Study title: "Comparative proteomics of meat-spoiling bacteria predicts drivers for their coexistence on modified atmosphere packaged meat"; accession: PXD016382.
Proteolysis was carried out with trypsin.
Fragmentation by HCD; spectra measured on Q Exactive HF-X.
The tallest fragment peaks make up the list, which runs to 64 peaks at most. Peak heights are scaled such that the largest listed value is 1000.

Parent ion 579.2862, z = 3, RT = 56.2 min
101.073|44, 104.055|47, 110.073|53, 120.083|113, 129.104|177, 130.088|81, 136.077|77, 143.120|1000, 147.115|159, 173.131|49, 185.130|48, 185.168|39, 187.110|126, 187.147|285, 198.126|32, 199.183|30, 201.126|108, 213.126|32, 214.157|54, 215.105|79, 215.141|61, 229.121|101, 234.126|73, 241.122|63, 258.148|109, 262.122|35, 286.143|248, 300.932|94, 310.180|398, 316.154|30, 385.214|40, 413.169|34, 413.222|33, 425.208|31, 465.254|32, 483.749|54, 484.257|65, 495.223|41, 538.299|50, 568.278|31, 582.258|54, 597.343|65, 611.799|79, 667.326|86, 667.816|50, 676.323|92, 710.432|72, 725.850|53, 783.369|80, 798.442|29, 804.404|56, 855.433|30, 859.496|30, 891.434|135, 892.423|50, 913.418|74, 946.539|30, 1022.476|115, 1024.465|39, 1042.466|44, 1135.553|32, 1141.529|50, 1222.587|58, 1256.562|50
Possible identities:
* [Carbamidomethyl]-LDVESLMSHELDYK | 85%
* anything else | 15%
PTMs: carbamidomethylation on the N-terminus; Calculated mass: 1734.8135 Da; Mass error: +13.4 ppm; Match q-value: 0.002; Protein match: Zinc-dependent alcohol dehydrogenase family protein (KII88_01880, A0AB35FY11); Neutral mass: 1734.837 Da; Residues the ladder does not order: none
Fragment matches: 104.055 (immonium M); 110.073 (immonium H); 129.104 (y1-H2O); 130.088 (y1-NH3); 136.077 (immonium Y); 143.120 (a1); 147.115 (y1); 173.131 (int SL-CO); 187.110 (int DV-CO); 201.126 (int SL); 215.105 (int DV); 229.121 (int VE); 258.148 (a2); 286.143 (b2); 310.180 (y2); 316.154 (int VES); 385.214 (b3); 425.208 (y3); 495.223 (int HELD); 538.299 (y4); 568.278 (y9²⁺); 611.799 (y10²⁺); 667.326 (y5); 667.816 (y11-NH3²⁺); 676.323 (y11²⁺); 725.850 (y12²⁺); 783.369 (y13²⁺); 804.404 (y6); 891.434 (y7); 1022.476 (y8); 1135.553 (y9); 1222.587 (y10)